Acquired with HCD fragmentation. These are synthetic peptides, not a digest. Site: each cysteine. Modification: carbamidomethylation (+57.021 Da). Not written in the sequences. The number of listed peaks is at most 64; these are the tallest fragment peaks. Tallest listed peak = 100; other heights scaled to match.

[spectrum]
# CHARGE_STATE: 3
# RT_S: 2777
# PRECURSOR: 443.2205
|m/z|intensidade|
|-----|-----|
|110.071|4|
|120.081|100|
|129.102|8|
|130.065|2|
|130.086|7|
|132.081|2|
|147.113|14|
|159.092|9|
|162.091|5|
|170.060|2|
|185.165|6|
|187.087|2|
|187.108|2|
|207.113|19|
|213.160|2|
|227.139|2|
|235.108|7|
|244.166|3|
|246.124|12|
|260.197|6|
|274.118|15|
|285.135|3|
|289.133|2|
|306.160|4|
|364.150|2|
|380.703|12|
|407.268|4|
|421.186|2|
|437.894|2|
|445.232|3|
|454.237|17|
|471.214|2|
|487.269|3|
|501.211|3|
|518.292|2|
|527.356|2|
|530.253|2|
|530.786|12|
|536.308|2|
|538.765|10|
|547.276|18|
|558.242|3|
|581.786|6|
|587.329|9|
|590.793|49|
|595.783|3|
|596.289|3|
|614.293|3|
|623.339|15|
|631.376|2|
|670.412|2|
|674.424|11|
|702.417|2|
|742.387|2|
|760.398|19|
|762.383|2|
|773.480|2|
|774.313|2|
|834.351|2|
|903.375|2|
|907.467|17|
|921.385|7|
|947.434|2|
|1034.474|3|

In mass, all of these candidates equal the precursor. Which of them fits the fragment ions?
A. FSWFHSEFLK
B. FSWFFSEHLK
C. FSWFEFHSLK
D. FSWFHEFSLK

Which one? A, FSWFHSEFLK.

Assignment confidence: almost certain
Peak identities: 120.08 -> imm F; 590.79 -> y9++; 207.11 -> a2; 760.40 -> y6; 547.28 -> y8++; 454.24 -> y7++; 907.47 -> y7; 274.12 -> SW internal; 623.34 -> y5; 147.11 -> y1; 380.70 -> y6++; 246.12 -> SW-CO internal; 538.77 -> y8-NH3++; 159.09 -> imm W; 129.10 -> y1-H2O; 921.39 -> b7; 235.11 -> b2; 130.09 -> y1-NH3; 260.20 -> y2; 581.79 -> y9-H2O++; 407.27 -> y3; 110.07 -> imm H; 285.14 -> FH internal; 558.24 -> SWFH internal; 445.23 -> y7-H2O++; 501.21 -> FHSE internal; 471.21 -> WFH internal; 536.31 -> y4; 364.15 -> SEF internal; 742.39 -> y6-H2O; 518.29 -> y4-H2O; 903.38 -> b7-H2O; 421.19 -> b3